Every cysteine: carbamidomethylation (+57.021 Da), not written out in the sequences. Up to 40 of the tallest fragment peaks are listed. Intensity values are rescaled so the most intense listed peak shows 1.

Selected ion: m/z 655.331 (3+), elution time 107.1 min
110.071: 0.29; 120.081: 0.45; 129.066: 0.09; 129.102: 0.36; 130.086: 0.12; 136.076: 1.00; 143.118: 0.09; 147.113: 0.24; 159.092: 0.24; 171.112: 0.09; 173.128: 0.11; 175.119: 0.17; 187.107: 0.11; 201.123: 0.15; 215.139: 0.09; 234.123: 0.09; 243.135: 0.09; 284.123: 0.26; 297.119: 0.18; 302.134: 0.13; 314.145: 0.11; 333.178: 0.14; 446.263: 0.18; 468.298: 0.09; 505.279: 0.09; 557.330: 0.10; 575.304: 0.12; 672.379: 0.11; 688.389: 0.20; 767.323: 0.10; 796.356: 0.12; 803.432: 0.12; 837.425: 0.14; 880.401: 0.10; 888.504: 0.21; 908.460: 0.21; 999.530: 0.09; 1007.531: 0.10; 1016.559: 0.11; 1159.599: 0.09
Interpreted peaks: imm(Y) at 136.076, y1-H2O at 129.102, y1 at 147.113, y8 at 888.504, y6 at 688.389, b3-NH3 at 297.119, y4 at 446.263, internal SL at 201.123, y3 at 333.178, y1-NH3 at 130.086, y5 at 575.304, b3 at 314.145, y9 at 1016.559, internal SL-CO at 173.128, b7-NH3 at 767.323, y9-NH3 at 999.530, internal LG at 171.112, internal LE-CO at 215.139, internal LE at 243.135, internal LG-CO at 143.118
Matches:
* QGQIDNQYQSLLELGEK isolated at M+1 | moderate
* QGQIDDQYQSLLELGEK | very weak

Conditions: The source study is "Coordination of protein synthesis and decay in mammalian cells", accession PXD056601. Organism of origin: Mus musculus. Enzymatic digestion was performed using trypsin. The mass spectrometer used was Orbitrap Exploris 480, with HCD as the fragmentation method.